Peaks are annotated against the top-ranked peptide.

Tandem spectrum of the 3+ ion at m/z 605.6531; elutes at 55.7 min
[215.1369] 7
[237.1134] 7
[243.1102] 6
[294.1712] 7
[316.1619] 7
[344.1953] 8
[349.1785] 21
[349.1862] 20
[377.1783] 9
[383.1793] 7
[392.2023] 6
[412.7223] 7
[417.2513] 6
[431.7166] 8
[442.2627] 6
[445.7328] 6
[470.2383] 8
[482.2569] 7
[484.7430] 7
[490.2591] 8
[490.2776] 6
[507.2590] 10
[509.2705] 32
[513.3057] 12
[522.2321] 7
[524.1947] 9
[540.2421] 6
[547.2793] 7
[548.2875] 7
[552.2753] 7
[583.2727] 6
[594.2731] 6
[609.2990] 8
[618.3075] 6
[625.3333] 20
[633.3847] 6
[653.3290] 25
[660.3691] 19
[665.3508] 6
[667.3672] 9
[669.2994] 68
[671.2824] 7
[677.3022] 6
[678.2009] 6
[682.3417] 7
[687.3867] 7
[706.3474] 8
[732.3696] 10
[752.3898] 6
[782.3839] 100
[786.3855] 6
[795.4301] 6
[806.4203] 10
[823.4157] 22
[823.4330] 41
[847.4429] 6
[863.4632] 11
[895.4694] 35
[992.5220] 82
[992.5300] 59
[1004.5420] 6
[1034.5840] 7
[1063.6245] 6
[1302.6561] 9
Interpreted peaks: y5 (509.2705) | y6 +C(+57.02) (669.2994) | y7 +L (782.3839) | y8 +I (895.4694) | y9 +P (992.5220) | y11 +FY (1302.6561) | b5 (442.2627) | b6 +A (513.3057) | b7 +F (660.3691) | b8 +Y (823.4330) | y7-NH3++ (383.1793) | internal LT (215.1369) | internal TGAF (377.1783)
Assignment: AVLTGAFYPILC(+57.02)GSAFK
Confidence: almost certain, 99%
Chemical formula: C86H131N19O22S; Calculated monoisotopic mass: 1813.9437 Da; Share of listed intensity explained: 47%; Backbone bonds with an ion: 8 of 16; Protein match: Elongation factor G (fusA, B8H414)

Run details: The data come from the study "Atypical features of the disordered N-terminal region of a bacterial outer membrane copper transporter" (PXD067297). The sample material stems from Caulobacter vibrioides NA1000. Experimental condition: strain: NA1000; medium: PYE. Enzymatic digestion was performed using trypsin. Spectra were acquired on timsTOF Pro.